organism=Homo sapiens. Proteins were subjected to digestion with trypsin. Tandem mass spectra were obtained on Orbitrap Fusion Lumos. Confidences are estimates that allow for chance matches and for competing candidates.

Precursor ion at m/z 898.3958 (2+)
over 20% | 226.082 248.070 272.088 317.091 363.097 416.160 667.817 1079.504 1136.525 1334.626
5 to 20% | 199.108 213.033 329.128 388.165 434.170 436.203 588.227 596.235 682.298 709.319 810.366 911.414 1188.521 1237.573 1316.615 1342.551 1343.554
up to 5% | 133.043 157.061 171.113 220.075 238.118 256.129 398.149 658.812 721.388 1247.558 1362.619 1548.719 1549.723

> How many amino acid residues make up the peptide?
17 residues long.

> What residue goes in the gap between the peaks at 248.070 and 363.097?
Gap: 115.027 | Match: serine (S) with formylation | Residue mass: 115.027

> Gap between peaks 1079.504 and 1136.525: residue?
They sit 57.021 apart, and that matches glycine (G) (residue mass 57.021).

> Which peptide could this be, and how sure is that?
{"SC[+57.0215]S[+27.9949]VPTGPATTIC[+57.0215]SSDK": "85%"}

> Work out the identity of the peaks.
1334.626 y13, 248.070 b2, 1136.525 y11, 363.097 b3, 667.817 y13++, 1079.504 y10, 596.235 y5, 1237.573 y12, 810.366 y7, 911.414 y8, 1316.615 y13-H2O, 709.319 y6, 199.108 PT internal, 436.203 y4, 171.113 PT-CO internal, 220.075 a2, 133.043 immonium C(cam), 238.118 PTG-H2O internal, 256.129 PTG internal, 1549.723 y15 isotope, 658.812 y13-H2O++, 1548.719 y15

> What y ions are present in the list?
y4, y5, y6, y7, y8, y10, y11, y12, y13 and y15.

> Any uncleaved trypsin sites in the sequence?
No missed cleavages.

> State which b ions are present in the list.
b2 and b3.

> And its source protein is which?
Keratin-associated protein 3-2 (KRTAP3-2, Q9BYR7), residues 8 to 24.